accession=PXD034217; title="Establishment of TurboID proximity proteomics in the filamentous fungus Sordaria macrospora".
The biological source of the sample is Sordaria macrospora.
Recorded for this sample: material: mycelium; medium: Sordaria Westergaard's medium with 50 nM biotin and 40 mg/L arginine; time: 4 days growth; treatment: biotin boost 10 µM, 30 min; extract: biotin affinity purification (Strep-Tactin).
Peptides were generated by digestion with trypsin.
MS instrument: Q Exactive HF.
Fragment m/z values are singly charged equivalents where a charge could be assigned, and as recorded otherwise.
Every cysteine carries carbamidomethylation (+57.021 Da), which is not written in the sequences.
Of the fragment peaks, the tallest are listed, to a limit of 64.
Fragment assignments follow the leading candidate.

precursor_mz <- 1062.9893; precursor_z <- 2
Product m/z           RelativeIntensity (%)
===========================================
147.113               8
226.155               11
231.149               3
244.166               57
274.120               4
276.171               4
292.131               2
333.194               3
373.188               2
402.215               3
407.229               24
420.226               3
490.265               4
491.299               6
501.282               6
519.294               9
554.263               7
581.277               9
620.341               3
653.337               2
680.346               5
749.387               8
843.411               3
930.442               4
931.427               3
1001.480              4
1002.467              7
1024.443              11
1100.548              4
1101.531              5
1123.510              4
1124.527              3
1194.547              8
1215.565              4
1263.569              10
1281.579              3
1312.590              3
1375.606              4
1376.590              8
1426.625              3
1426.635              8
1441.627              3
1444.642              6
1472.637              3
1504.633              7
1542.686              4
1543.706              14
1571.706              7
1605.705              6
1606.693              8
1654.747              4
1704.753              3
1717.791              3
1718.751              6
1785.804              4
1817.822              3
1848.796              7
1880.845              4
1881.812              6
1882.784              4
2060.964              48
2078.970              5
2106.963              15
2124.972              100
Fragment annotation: -
Proposed peptides: unidentified
Neutral mass: 2123.964 Da